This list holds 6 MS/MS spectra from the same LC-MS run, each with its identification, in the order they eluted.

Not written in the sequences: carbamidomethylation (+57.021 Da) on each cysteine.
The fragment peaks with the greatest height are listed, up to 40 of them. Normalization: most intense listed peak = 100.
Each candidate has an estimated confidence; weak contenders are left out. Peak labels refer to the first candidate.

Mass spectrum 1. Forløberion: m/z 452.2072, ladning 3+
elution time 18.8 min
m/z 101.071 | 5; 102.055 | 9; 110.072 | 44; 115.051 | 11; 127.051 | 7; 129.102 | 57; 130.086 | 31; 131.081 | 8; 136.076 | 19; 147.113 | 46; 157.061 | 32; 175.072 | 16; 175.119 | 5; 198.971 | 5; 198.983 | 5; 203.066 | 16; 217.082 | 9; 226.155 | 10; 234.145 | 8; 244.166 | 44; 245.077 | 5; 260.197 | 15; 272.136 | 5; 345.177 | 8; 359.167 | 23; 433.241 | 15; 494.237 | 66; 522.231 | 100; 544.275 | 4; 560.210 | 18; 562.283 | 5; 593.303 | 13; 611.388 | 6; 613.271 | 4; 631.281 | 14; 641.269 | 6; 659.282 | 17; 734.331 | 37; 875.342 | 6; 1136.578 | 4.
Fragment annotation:
m/z 102.055: Imm-E
m/z 110.072: Imm-H
m/z 129.102: y1-H2O
m/z 130.086: y1-NH3
m/z 147.113: y1
m/z 175.072: a2
m/z 203.066: b2
m/z 260.197: y2
m/z 611.388: y5
Peptide candidates:
#1 SDDECHHTIIK (prob. 90%)
PTMs: only the fixed ones | Theoretical neutral mass: 1353.5983 Da

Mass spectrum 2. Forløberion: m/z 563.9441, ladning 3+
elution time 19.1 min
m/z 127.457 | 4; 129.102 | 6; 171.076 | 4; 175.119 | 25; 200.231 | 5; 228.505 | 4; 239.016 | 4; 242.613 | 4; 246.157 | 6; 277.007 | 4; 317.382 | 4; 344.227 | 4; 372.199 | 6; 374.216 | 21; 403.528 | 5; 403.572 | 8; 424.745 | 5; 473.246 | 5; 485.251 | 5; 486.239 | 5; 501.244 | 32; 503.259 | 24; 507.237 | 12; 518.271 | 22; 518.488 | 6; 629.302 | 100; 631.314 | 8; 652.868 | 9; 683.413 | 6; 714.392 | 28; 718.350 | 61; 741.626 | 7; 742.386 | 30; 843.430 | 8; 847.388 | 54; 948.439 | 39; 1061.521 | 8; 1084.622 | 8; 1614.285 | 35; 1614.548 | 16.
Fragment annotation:
m/z 175.119: y1
m/z 242.613: b4-NH3²⁺
m/z 246.157: y2
m/z 372.199: b3
m/z 374.216: y3
m/z 473.246: a4
m/z 485.251: y4-H2O
m/z 501.244: b4
m/z 503.259: y4
m/z 629.302: b5
m/z 631.314: y5
m/z 714.392: a6
m/z 718.350: y6
m/z 742.386: b6
m/z 843.430: b7
m/z 847.388: y7
m/z 948.439: y8
m/z 1061.521: y9
Peptide candidates:
#1 RTNEQLTESQEQAR (prob. 99%)
PTMs: none | Theoretical neutral mass: 1688.8078 Da

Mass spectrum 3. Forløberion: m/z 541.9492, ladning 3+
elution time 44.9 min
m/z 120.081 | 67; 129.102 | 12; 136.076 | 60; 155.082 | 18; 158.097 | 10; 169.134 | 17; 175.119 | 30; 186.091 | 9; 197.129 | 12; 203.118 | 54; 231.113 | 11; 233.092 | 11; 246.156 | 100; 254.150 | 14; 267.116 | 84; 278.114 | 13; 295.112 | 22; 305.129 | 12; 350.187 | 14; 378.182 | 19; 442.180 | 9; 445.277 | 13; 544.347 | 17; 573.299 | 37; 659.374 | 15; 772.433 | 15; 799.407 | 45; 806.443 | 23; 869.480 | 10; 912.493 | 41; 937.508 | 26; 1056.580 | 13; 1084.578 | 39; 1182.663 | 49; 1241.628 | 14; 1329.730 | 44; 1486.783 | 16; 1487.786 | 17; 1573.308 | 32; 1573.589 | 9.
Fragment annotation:
m/z 120.081: Imm-F
m/z 155.082: internal-GP
m/z 169.134: internal-PV-CO
m/z 175.119: y1
m/z 197.129: internal-PV
m/z 231.113: b2-CH4SO
m/z 246.156: y2
m/z 254.150: internal-GPV
m/z 267.116: a2
m/z 295.112: b2
m/z 378.182: b3-CH4SO
m/z 442.180: b3
m/z 573.299: y5
m/z 799.407: y7-NH3
m/z 912.493: y8-NH3
m/z 1182.663: y11
m/z 1329.730: y12
Peptide candidates:
#1 M[+15.9949]FFGPVISRPTEAR (prob. 90%)
PTMs: oxidation on M1 | Theoretical neutral mass: 1622.8239 Da

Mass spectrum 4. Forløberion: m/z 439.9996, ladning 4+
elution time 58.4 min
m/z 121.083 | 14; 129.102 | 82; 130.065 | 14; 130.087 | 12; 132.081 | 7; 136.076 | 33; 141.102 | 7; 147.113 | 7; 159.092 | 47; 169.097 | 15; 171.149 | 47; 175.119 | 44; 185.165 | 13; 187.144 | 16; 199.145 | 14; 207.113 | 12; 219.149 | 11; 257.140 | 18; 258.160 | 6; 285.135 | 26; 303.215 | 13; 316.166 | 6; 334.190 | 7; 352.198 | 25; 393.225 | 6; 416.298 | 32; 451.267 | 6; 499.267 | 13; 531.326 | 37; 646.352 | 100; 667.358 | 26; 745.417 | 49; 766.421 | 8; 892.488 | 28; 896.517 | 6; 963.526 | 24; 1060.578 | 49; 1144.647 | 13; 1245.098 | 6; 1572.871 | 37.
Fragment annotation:
m/z 141.102: internal-PA-CO
m/z 169.097: internal-PA
m/z 171.149: a2
m/z 175.119: y1
m/z 199.145: b2
m/z 257.140: internal-HF-CO
m/z 285.135: internal-HF
m/z 303.215: y2
m/z 316.166: internal-FPA
m/z 334.190: internal-TIH-H2O
m/z 352.198: internal-TIH
m/z 416.298: y3
m/z 451.267: internal-VTIH
m/z 499.267: internal-TIHF
m/z 531.326: y4
m/z 646.352: y5
m/z 745.417: y6
m/z 892.488: y7
m/z 963.526: y8
m/z 1060.578: y9
Peptide candidates:
#1 VVTIHFPAFVDDLKR (prob. 99%)
PTMs: none | Theoretical neutral mass: 1755.9672 Da

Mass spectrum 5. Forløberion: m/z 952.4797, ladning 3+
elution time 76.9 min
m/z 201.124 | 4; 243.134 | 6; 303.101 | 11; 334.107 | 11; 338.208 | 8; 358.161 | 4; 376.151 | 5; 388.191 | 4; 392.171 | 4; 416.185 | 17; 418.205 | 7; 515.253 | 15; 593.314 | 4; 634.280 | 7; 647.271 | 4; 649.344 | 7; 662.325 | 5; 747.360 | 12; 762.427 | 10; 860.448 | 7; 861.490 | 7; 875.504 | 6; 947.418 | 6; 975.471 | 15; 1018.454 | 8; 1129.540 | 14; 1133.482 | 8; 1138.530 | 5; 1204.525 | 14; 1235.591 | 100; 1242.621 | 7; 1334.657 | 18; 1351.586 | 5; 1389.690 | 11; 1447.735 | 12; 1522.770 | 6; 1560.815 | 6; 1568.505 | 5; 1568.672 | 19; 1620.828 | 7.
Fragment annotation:
m/z 243.134: internal-LE
m/z 334.107: b3
m/z 358.161: internal-DLE
m/z 376.151: internal-PYD
m/z 418.205: y3
m/z 634.280: y5
m/z 647.271: b6
m/z 747.360: y6
m/z 860.448: y7
m/z 975.471: y8
m/z 1138.530: y9
m/z 1235.591: y10
m/z 1334.657: y11
m/z 1447.735: y12
m/z 1560.815: y13
m/z 1620.828: b16
Peptide candidates:
#1 MSDLEAIGGGVHQLLVPYDILTDNER (prob. 90%)
PTMs: none | Theoretical neutral mass: 2854.4171 Da

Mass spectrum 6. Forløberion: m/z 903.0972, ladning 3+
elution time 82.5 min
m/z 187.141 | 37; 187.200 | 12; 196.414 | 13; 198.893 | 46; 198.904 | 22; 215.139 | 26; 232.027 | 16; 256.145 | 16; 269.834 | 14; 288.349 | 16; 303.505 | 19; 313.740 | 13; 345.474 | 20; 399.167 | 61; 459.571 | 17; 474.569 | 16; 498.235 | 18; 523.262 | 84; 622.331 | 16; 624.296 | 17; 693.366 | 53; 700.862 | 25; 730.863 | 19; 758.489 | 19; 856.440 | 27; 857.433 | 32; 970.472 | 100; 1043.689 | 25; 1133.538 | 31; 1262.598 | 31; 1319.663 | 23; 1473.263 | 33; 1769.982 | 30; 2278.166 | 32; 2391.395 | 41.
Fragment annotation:
m/z 187.141: a2
m/z 215.139: b2
m/z 399.167: internal-PWD
m/z 498.235: internal-PWDV
m/z 523.262: y4
m/z 622.331: y5
m/z 693.366: y6
m/z 856.440: y7
m/z 970.472: y8
m/z 1133.538: y9
Peptide candidates:
#1 TLEPWDVEYALEQYNYAVNYAR (prob. 90%)
PTMs: none | Theoretical neutral mass: 2706.2602 Da

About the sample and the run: organism=Schistosoma mansoni. The study maps the proteins of the esophagus and gut of adult Schistosoma mansoni to find vaccine candidates targeted by protective immunity. Dissected esophageal fragments and male heads were compared by shotgun proteomics with the posterior third of the male body, used as a reference proteome for relative quantification. Recorded for this sample: material: esophageal fragment; time: adult, 45 days after mouse infection. The digestion used trypsin.